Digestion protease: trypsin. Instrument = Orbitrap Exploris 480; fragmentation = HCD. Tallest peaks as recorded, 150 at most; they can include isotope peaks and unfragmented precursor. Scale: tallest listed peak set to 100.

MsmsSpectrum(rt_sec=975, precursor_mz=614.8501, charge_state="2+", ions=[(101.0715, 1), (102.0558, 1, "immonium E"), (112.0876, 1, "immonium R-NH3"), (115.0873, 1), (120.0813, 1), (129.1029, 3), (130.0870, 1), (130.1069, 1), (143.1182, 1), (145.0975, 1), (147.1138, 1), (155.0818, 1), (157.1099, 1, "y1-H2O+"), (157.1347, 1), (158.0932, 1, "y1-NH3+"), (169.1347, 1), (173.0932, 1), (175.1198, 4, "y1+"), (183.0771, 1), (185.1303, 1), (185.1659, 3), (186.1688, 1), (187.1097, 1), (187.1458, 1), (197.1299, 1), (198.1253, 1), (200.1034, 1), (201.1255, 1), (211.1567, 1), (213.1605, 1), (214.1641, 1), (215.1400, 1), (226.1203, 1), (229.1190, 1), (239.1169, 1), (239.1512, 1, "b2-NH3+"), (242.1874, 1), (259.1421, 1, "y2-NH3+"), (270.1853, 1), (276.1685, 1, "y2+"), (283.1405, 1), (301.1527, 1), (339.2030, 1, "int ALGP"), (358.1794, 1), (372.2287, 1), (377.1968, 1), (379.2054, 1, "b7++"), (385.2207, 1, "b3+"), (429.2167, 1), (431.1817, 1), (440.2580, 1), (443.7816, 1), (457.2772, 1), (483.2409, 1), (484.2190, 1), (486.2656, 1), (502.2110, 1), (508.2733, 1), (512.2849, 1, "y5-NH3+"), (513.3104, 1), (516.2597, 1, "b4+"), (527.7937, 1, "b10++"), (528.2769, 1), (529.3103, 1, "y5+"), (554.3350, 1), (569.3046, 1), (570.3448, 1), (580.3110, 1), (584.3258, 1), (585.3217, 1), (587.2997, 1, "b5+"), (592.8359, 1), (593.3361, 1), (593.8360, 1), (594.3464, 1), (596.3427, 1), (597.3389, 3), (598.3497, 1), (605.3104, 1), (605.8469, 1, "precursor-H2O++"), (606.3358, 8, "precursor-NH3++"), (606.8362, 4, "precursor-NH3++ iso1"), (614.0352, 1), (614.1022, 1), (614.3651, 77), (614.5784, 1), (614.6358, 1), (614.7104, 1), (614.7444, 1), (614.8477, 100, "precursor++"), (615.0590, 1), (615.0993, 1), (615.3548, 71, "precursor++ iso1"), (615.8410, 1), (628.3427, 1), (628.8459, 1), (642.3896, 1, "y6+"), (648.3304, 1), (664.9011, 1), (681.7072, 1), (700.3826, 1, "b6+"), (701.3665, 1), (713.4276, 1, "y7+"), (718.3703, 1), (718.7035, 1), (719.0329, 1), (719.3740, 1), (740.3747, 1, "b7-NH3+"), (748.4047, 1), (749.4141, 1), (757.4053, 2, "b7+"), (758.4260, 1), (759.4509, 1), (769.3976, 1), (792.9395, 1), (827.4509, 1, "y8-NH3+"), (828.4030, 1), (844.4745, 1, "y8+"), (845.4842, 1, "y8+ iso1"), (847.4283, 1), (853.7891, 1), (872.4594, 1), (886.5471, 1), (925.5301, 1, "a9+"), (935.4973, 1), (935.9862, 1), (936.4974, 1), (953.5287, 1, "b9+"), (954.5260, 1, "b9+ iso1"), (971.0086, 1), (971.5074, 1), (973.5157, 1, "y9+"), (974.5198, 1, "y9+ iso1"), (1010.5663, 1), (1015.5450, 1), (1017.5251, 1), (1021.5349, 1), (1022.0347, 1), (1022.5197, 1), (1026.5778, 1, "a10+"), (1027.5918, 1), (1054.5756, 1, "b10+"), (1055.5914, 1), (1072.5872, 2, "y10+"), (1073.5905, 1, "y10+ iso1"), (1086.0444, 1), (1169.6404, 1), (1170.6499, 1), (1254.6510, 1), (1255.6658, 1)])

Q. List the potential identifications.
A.
  RVEMALGPVTR | 99%

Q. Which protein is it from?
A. ATP phosphoribosyltransferase regulatory subunit (hisZ, A0A8S0VXX7), residues 354 to 364.

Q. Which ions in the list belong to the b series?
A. b3, b4, b5, b6, b7, b9 and b10.

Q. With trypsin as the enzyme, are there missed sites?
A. 1 left uncut: after R1.